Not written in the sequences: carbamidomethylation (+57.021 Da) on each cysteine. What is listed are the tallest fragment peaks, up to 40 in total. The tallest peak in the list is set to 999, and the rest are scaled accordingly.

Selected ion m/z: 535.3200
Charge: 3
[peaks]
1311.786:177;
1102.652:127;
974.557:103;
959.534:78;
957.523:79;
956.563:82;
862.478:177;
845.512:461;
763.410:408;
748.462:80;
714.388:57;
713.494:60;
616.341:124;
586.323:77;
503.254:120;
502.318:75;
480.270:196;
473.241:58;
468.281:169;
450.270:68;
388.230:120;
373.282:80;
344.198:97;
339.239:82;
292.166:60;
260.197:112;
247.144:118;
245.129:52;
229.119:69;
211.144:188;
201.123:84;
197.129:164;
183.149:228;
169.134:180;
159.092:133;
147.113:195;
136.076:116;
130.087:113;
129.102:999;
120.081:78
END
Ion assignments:
147.113 → y1 +K
260.197 → y2 +L
373.282 → y3 +L
748.462 → y6 +FVE
845.512 → y7 +P
974.557 → y8 +E
1102.652 → y9 +K
292.166 → b2 +KY
616.341 → b10²⁺
129.102 → y1-H2O
130.087 → y1-NH3
957.523 → y8-NH3
339.239 → PLK internal
344.198 → PFV internal
468.281 → PLKE internal
473.241 → EPFV internal
586.323 → PFVEL internal
120.081 → Imm-F
136.076 → Imm-Y
Proposed peptides:
  KYPLKEPFVELLK (near certain, 99%)
PTMs: none
Molecular formula: C79H126N16O19
Precursor mass error: -0.2 ppm
Explained intensity: 53%

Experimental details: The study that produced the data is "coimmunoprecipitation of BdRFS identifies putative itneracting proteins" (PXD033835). Sample: Brachypodium distachyon. Sample conditions: material: leaf; health: healthy; extract: co-immunoprecipitation eluate, in-gel trypsin digest. Protease for the digest: trypsin. MS instrument: Q Exactive HF. Fragment m/z values are singly charged equivalents where a charge could be assigned, and as recorded otherwise.